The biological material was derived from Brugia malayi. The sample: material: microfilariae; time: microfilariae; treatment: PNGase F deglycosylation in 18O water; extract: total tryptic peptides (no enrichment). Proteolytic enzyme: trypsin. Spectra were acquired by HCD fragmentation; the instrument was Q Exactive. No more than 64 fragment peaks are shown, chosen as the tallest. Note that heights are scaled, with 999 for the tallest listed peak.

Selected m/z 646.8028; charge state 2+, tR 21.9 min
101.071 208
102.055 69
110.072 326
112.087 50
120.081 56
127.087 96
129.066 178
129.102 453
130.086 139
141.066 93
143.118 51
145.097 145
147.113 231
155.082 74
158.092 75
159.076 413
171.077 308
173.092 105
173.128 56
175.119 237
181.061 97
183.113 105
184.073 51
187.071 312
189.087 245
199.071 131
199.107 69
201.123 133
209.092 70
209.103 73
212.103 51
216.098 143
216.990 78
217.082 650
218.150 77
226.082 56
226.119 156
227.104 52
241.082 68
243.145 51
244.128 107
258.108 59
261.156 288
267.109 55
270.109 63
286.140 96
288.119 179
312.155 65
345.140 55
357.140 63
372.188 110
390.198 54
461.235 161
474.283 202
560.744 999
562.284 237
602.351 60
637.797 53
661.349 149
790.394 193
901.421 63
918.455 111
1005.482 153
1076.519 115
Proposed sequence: TDASQEVTAENK
Estimated probability: 99%
Mods: none
Mass error: +1.4 ppm
Matched intensity: 45%
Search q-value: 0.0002
Observed mass: 1291.591 Da
Residues the ladder does not order: T1-D2
Fragment ions: {"147.113": "y1", "261.156": "y2", "390.198": "y3", "461.235": "y4", "562.284": "y5", "661.349": "y6", "790.394": "y7", "918.455": "y8", "1005.482": "y9", "1076.519": "y10", "217.082": "b2", "288.119": "b3", "129.102": "y1-18", "130.086": "y1-17", "243.145": "y2-18", "244.128": "y2-17", "372.188": "y3-18", "901.421": "y8-17", "199.071": "b2-18", "270.109": "b3-18", "357.140": "b4-18", "189.087": "a2", "637.797": "parent-18^2", "345.140": "internal SQE", "101.071": "imm(Q)", "102.055": "imm(E)"}